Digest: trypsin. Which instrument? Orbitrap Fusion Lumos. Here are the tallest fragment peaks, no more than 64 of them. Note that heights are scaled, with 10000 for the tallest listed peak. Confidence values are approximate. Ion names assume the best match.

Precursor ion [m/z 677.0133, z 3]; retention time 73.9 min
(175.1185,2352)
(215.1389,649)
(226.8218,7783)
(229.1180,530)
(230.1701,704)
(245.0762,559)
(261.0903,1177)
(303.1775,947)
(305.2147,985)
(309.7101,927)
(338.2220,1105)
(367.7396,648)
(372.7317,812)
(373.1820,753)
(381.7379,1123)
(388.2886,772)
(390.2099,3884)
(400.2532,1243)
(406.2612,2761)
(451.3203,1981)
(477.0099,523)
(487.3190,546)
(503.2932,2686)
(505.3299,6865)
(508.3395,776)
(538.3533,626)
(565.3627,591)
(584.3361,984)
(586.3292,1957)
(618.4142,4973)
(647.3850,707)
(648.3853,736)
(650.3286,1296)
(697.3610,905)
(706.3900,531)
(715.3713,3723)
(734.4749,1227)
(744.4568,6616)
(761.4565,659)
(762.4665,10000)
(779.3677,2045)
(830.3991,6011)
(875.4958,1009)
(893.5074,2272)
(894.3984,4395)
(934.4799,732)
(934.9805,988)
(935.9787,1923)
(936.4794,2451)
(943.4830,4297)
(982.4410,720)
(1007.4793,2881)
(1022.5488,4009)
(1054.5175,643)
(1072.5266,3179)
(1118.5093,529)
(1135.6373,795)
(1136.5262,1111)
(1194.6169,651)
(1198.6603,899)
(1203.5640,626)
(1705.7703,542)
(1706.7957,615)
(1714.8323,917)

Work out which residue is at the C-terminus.
Arginine, R.

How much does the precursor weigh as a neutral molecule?
Multiplying (m/z − 1.00728) by 3 gives a neutral mass of 2028.018 Da.

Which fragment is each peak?
y1	175.12
y2	303.18
y3	390.21
y4	503.29
y5	650.33
y6	779.37
y7	894.40
y8	1007.48
y9	1136.53
b1	406.26
b2	505.33
b3	618.41
b5	762.47
b6	893.51
b7	1022.55
b8	1135.64
y3-NH3	373.18
y5-CH4SO	586.33
y6-CH4SO	715.37
y7-CH4SO	830.40
y8-CH4SO	943.48
y9-CH4SO	1072.53
y9-H2O	1118.51
y10-CH4SO	1203.56
b2-H2O	487.32
b5-H2O	744.46
b6-H2O	875.50
a5	734.47
int(LD)	229.12
int(DE)	245.08
int(ME)	261.09
cleaved tag	305.21

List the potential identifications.
[+304.2071]-TVLGSMELDEM[+15.9949]LSQR
ID confidence: secure